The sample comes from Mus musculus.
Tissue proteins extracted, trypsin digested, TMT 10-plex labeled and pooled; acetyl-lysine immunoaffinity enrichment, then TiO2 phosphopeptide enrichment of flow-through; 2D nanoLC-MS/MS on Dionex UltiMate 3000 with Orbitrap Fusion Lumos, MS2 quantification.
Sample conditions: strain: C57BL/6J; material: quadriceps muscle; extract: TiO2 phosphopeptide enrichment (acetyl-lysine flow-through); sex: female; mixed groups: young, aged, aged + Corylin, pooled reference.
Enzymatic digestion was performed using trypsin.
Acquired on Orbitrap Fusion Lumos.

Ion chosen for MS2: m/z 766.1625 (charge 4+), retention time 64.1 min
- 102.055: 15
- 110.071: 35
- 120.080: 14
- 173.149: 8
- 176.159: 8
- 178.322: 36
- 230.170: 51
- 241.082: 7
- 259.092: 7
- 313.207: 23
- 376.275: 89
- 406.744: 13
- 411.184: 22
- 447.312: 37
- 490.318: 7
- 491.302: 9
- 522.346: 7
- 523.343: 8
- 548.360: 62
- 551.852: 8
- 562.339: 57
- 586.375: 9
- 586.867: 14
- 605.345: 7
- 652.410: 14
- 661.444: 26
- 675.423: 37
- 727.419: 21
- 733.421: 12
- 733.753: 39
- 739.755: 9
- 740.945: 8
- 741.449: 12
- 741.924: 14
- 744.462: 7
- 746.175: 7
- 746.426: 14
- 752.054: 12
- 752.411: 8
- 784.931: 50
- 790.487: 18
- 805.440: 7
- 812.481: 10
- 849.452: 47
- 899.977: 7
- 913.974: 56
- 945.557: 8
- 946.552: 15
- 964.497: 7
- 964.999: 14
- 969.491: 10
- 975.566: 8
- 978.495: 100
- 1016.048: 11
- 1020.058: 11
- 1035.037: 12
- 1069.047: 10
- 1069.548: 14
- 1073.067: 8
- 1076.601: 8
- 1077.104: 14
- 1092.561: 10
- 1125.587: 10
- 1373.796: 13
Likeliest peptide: [TMT6plex]-T[Phospho]PILAINPIDRPGEPENLHIADK[TMT6plex] 0.90
Modified residues: a TMT 6/10/11-plex tag on the N-terminus, phosphorylation on T1 and a TMT 6/10/11-plex tag on K23 | Error: -6.7 ppm | Explained intensity: 33% | Cleavages seen: 8 of 22 | Taxon: Mus musculus | Observed mass: 3060.621 Da
Ions assigned:
y1 +K[TMT6plex] 376.275
y2 +D 491.302
y3 +A 562.339
y4 +I 675.423
y5 +H 812.481
y5++ 406.744
b1 +[TMT6plex]-T[Phospho] 411.184
b5 805.440
b17++ 1069.047
b18++ +L 1125.587
b3-H3PO4 523.343
b17-H3PO4++ 1020.058
b18-H3PO4++ 1076.601
E immonium 102.055
H immonium 110.071
tag ion 230.170
b17++ isotope 1069.548
b18-H3PO4++ isotope 1077.104